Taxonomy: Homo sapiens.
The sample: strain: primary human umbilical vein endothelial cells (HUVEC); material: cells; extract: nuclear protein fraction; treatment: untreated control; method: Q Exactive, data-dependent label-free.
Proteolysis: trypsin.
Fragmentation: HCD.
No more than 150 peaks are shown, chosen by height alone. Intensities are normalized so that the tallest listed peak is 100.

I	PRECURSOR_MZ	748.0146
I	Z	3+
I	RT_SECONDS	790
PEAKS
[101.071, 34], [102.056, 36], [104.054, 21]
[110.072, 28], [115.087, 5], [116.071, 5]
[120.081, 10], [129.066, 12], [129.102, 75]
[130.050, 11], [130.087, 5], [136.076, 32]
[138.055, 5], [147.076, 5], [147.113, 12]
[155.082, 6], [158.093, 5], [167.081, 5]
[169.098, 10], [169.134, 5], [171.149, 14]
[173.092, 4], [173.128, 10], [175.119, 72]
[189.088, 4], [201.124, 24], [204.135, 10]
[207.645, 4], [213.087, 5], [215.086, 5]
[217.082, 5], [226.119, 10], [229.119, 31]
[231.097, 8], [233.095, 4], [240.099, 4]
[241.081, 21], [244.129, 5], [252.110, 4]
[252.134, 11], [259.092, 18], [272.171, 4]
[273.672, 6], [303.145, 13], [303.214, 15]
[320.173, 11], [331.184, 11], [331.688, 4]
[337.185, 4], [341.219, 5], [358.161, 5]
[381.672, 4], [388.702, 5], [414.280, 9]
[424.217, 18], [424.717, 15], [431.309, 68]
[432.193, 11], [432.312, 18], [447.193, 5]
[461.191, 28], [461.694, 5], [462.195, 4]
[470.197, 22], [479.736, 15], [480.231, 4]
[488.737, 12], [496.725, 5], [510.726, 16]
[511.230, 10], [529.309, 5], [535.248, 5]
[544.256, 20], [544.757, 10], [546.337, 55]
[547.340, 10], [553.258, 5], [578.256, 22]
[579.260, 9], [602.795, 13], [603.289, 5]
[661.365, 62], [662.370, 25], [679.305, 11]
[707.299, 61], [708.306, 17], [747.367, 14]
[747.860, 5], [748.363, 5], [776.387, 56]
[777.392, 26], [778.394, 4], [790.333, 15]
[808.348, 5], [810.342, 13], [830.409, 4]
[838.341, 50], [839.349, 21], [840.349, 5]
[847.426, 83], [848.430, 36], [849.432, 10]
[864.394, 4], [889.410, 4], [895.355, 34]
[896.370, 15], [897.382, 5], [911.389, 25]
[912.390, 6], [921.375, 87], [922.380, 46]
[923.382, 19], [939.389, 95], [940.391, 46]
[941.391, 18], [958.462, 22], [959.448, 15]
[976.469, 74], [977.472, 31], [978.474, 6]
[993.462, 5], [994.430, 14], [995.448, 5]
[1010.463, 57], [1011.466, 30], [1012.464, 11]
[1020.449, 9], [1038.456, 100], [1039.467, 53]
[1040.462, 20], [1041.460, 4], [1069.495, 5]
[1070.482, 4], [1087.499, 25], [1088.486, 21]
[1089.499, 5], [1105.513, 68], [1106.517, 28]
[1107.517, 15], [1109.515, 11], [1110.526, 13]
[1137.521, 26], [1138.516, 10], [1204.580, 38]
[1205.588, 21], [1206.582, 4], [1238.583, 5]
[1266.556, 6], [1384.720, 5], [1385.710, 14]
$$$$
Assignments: 175.119 (y(1) +R); 303.214 (y(2) +K); 431.309 (y(3) +K); 546.337 (y(4) +D); 273.672 (y(4)^2+); 661.365 (y(5) +D); 331.184 (y(5)^2+); 776.387 (y(6) +D); 388.702 (y(6)^2+); 847.426 (y(7) +A); 424.217 (y(7)^2+); 976.469 (y(8) +E); 488.737 (y(8)^2+); 1105.513 (y(9) +E); 553.258 (y(9)^2+); 1204.580 (y(10) +V); 602.795 (y(10)^2+); 320.173 (b(2) +YR); 578.256 (b(4) +EE); 707.299 (b(5) +E); 838.341 (b(6) +M); 939.389 (b(7) +T); 470.197 (b(7)^2+); 1038.456 (b(8) +V); 1137.521 (b(9) +V); 1266.556 (b(10) +E); 158.093 (y(1)-17); 414.280 (y(3)-17); 207.645 (y(3)-17^2+); 529.309 (y(4)-17); 958.462 (y(8)-18); 959.448 (y(8)-17); 479.736 (y(8)-18^2+); 480.231 (y(8)-17^2+); 1087.499 (y(9)-18); 1088.486 (y(9)-17); 544.256 (y(9)-18^2+); 303.145 (b(2)-17); 432.193 (b(3)-17); 921.375 (b(7)-18); 461.191 (b(7)-18^2+); 1020.449 (b(8)-18); 510.726 (b(8)-18^2+); 679.305 (a(5)); 810.342 (a(6)); 911.389 (a(7)); 1010.463 (a(8)); 173.128 (TV-28 internal); 201.124 (TV internal); 215.086 (MT-18 internal); 229.119 (VE internal); 231.097 (EE-28 internal); 233.095 (MT internal); 241.081 (EE-18 internal); 244.129 (DK internal); 259.092 (EE internal); 358.161 (VEE internal); 102.056 (imm E); 104.054 (imm M); 136.076 (imm Y); 331.688 (y(5)^2+ iso1); 424.717 (y(7)^2+ iso1); 432.312 (y(3) iso1); 461.694 (b(7)-18^2+ iso1); 462.195 (b(7)-18^2+ iso2); 511.230 (b(8)-18^2+ iso1); 544.757 (y(9)-18^2+ iso1); 547.340 (y(4) iso1); 579.260 (b(4) iso1); 662.370 (y(5) iso1); 708.306 (b(5) iso1); 777.392 (y(6) iso1); 778.394 (y(6) iso2); 839.349 (b(6) iso1); 840.349 (b(6) iso2); 848.430 (y(7) iso1); 849.432 (y(7) iso2); 912.390 (a(7) iso1); 922.380 (b(7)-18 iso1); 923.382 (b(7)-18 iso2); 940.391 (b(7) iso1); 941.391 (b(7) iso2); 977.472 (y(8) iso1); 978.474 (y(8) iso2); 1011.466 (a(8) iso1); 1012.464 (a(8) iso2); 1039.467 (b(8) iso1); 1040.462 (b(8) iso2); 1041.460 (b(8) iso3); 1089.499 (y(9)-17 iso1); 1106.517 (y(9) iso1); 1107.517 (y(9) iso2); 1138.516 (b(9) iso1); 1205.588 (y(10) iso1); 1206.582 (y(10) iso2)
Possible sequences: {"YREEEMTVVEEADDDKKR": "firm, 99%"}
Calculated monoisotopic mass: 2241.0219 Da
Error: +0.0 ppm
Share of listed intensity explained: 81%
Backbone bonds with an ion: 15 of 17
Source protein: Beta-catenin-like protein 1 (CTNNBL1, Q8WYA6)
Protein positions: 41-58
Taxon: Homo sapiens
Observed mass: 2241.022 Da
Residues whose order the peaks leave open: Y1-R2